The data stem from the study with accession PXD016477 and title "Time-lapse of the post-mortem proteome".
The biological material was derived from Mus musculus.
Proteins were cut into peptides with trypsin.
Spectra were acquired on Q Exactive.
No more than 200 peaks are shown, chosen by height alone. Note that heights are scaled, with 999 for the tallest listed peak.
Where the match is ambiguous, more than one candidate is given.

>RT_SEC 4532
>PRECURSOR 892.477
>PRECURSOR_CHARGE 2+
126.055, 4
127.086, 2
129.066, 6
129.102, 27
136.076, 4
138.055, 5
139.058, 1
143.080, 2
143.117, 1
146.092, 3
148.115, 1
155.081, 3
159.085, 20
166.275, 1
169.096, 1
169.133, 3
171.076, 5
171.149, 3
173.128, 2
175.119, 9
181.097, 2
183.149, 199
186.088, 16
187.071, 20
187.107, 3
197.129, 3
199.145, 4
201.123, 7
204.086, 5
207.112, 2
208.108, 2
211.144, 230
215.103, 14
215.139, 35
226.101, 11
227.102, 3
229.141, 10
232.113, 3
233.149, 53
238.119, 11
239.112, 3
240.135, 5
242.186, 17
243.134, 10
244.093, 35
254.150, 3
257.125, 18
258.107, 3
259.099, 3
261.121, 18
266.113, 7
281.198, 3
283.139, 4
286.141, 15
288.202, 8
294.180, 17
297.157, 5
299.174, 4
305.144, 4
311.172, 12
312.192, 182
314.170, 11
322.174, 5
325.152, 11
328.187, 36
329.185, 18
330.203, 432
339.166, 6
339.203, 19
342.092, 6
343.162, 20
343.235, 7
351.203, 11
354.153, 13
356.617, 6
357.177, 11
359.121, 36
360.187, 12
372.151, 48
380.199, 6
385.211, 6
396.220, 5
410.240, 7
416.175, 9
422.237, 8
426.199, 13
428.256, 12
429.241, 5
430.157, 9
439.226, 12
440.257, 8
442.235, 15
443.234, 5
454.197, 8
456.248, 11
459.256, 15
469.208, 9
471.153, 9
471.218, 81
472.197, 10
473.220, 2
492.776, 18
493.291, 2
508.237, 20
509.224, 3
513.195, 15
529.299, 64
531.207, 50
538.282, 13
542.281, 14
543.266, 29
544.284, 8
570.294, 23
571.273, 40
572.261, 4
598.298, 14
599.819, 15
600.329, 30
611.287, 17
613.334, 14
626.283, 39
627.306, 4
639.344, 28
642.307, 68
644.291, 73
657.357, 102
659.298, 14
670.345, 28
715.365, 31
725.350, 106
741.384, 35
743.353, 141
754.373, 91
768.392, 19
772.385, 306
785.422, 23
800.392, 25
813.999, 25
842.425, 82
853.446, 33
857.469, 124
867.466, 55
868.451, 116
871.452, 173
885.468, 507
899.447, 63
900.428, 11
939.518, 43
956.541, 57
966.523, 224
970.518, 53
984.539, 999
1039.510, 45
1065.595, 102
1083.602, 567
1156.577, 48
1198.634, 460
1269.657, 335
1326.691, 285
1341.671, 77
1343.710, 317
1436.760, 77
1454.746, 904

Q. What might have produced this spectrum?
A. IKTADQDLVVDAGQPLT
Estimated probability: 99%

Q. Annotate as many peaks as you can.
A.
- y2, 233.15
- y3, 330.20
- b2, 242.19
- b3, 343.24
- b5, 529.30
- b6, 657.36
- b7, 772.39
- b8, 885.47
- b9, 984.54
- b9++, 492.78
- b10, 1083.60
- b11, 1198.63
- b11++, 599.82
- b13, 1326.69
- b14, 1454.75
- y2-H2O, 215.14
- y3-H2O, 312.19
- b6-H2O, 639.34
- b7-H2O, 754.37
- b8-H2O, 867.47
- b9-H2O, 966.52
- b10-H2O, 1065.60
- a8, 857.47
- a9, 956.54
- int AG, 129.07
- int VV-CO, 171.15
- int PL-CO, 183.15
- int GQ, 186.09
- int AD, 187.07
- int VD-CO, 187.11
- int VV, 199.15
- int PL, 211.14
- int VD, 215.10
- int DQ, 244.09
- int AGQ, 257.13
- int GQP, 283.14
- int VDA, 286.14
- int VVD, 314.17
- int DLV, 328.19
- int QPL, 339.20
- int VDAG, 343.16
- int QDL, 357.18
- int DQD, 359.12
- int DAGQ, 372.15
- int VVDA, 385.21
- int TADQ, 416.18
- int ADQD, 430.16
- int QDLV, 456.25

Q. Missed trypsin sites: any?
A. No cut occurred after K2, so the count is 1.

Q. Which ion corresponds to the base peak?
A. m/z 984.539 corresponds to b9, i.e. the first 9 residues (IKTADQDLV), charge 1+.